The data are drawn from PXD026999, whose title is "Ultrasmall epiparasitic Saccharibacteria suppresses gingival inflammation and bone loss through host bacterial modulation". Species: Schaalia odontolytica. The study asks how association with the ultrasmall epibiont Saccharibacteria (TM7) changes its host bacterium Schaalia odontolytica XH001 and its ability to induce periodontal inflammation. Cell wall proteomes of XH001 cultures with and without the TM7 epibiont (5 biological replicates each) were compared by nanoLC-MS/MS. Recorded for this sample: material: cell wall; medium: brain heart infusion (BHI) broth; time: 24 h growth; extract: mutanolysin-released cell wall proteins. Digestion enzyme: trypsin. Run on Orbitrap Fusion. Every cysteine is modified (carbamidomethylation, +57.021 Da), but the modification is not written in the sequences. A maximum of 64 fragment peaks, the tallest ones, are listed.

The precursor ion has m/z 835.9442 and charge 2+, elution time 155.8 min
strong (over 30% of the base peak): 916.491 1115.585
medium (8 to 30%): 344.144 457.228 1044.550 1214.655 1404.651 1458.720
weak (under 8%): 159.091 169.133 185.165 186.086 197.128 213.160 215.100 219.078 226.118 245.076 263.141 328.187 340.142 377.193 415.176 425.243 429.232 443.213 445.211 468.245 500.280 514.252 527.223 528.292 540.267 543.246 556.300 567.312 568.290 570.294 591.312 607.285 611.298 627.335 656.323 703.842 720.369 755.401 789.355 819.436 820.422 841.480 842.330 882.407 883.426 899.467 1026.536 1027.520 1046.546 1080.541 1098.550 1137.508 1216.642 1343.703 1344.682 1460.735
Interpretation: IVDEVAQPVITEMAR (confidence 0.99)
Mods: none
Mass error: +1.8 ppm
Explained intensity: 79%
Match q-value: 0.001
Protein match: Phosphoribosylamine--glycine ligase (purD, A0A2I1HYC0)
Taxon: Schaalia odontolytica
Annotation: internal-PV-CO = 169.13, a2+ = 185.17, internal-PV = 197.13, b2+ = 213.16, internal-QP = 226.12, internal-DE = 245.08, b3+ = 328.19, internal-VDE = 344.14, y3+ = 377.19, a4+ = 429.23, internal-VDEV = 443.21, b4+ = 457.23, b5+ = 556.30, y5+ = 607.29, b6+ = 627.34, y6+ = 720.37, y7+ = 819.44, y8-NH3+ = 899.47, y8+ = 916.49, y9-H2O+ = 1026.54, y9-NH3+ = 1027.52, y9+ = 1044.55, y10-NH3+ = 1098.55, y10+ = 1115.59, y11+ = 1214.66, y12+ = 1343.70, y13+ = 1458.72